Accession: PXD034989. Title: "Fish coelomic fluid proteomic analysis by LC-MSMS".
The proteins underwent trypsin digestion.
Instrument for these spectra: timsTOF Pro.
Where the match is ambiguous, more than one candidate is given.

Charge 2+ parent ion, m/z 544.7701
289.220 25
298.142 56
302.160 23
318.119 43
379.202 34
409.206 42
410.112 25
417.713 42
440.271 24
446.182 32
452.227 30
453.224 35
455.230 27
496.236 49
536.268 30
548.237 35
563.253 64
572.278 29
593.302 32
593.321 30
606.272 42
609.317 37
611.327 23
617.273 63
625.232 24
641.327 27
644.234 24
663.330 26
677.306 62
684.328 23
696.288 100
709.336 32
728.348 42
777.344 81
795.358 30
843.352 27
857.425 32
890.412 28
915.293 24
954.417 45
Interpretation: VDQHLSDFK, high, 99%
Theoretical neutral mass: 1087.5298 Da | Precursor mass error: -3.8 ppm | Intensity explained: 18% | Bonds covered: 4 of 8 | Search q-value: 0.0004
Annotation: y3 at 409.206, y4 at 496.236, b5 at 593.302, y5 at 609.317, b7-H2O at 777.344, b7 at 795.358